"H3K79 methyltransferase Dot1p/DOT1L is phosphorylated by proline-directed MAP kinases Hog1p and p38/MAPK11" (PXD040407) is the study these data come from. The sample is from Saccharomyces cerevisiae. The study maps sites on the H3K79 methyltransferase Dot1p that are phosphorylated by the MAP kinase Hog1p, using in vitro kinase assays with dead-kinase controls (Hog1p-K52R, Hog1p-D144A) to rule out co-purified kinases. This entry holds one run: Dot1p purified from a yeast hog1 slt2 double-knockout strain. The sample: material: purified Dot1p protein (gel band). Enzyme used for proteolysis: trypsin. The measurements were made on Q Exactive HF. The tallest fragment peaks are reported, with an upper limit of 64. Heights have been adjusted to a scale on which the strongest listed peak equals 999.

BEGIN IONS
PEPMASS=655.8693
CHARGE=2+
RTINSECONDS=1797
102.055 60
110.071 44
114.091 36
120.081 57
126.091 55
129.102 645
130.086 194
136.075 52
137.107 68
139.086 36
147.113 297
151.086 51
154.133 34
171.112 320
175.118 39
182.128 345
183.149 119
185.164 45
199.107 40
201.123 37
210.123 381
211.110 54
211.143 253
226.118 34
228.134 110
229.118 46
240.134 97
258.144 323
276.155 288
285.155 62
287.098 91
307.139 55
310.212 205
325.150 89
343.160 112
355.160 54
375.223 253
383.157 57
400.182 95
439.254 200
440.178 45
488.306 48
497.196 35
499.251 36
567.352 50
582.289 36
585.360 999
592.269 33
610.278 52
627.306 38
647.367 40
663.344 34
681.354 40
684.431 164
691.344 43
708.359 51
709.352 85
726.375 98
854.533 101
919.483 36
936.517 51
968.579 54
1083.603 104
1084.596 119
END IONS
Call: [Acetyl]-GKDNGLVPLVEK (85%)
Modifications: acetylation on the N-terminus | Elemental formula: C58H99N15O19 | Monoisotopic mass: 1309.7242 Da | Explained intensity: 80% | Protein: Histone-lysine N-methyltransferase, H3 lysine-79 specific (DOT1, Q04089) | Protein positions: 88-99 | Neutral mass: 1309.724 Da | Stretches of unproven order: G1-K2, G5-L6
Explained peaks:
- y1, 147.11
- y2, 276.16
- y3, 375.22
- y4, 488.31
- y5, 585.36
- y6, 684.43
- y8, 854.53
- y9, 968.58
- y10, 1083.60
- b2, 228.13
- b3, 343.16
- b6, 627.31
- b7, 726.38
- b9, 936.52
- y1-H2O, 129.10
- y1-NH3, 130.09
- y2-H2O, 258.14
- y5-H2O, 567.35
- b2-H2O, 210.12
- b2-NH3, 211.11
- b3-H2O, 325.15
- b4-NH3, 440.18
- b5-NH3, 497.20
- b6-NH3, 610.28
- b7-H2O, 708.36
- b7-NH3, 709.35
- b9-NH3, 919.48
- int(GL), 171.11
- int(PL-CO), 183.15
- int(VE-CO), 201.12
- int(PL), 211.14
- int(VE), 229.12
- int(NGL), 285.16
- int(DNG), 287.10
- int(LVP), 310.21
- int(DNGL), 400.18
- int(PLVE), 439.25
- immonium E, 102.06